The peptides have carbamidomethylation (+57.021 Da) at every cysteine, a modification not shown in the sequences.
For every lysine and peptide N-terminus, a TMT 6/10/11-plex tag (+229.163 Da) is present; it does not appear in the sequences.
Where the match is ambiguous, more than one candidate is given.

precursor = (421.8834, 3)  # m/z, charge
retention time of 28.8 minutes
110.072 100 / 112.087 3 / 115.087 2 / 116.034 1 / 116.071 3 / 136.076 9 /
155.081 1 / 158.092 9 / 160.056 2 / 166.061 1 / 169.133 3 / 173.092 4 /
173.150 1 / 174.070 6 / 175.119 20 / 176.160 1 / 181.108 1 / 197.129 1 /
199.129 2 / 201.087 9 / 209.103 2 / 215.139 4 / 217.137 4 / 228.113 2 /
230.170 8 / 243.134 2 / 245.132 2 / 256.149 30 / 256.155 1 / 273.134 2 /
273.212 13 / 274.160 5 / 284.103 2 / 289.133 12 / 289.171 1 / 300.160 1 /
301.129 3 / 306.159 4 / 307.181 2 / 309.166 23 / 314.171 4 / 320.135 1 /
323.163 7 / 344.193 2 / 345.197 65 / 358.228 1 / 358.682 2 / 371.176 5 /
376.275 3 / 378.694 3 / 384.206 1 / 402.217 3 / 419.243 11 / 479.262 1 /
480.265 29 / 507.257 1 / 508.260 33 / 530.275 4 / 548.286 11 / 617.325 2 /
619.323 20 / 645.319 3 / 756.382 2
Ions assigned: y1 = 175.119 | y2 = 306.159 | y3 = 419.243 | y4 = 548.286 | y5 = 619.323 | y6 = 756.382 | y6++ = 378.694 | b1 = 345.197 | b2 = 508.260 | b3 = 645.319 | b3++ = 323.163 | b4++ = 358.682 | y1-NH3 = 158.092 | y2-NH3 = 289.133 | y3-NH3 = 402.217 | y4-H2O = 530.275 | a2 = 480.265 | a3 = 617.325 | internal AE-CO = 173.092 | internal HA-CO = 181.108 | internal AE = 201.087 | internal HA = 209.103 | internal EL-CO = 215.139 | internal LM-CO = 217.137 | internal EL = 243.134 | internal LM = 245.132 | internal YH-CO = 273.134 | internal YH = 301.129 | internal AEL = 314.171 | Imm-H = 110.072 | Imm-R-NH3 = 112.087 | Imm-Y = 136.076 | tag ion = 230.170
Peptide: DYHAELMR
Match confidence: firm, 99%
Mods: only the fixed ones | Monoisotopic mass: 1262.6280 Da | Intensity explained: 76% | Bond coverage: 7 of 7 | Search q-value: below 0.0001 | Source protein: Dystonin (DST, Q03001) | Protein positions: 739-746 | Species: Homo sapiens | Measured neutral mass: 1262.628 Da

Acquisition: organism=Homo sapiens. Experimental condition: run type: fraction series; material: cells; fraction: 2. Cleavage enzyme: trypsin. The instrument was Q Exactive HF, and the fragmentation method was HCD.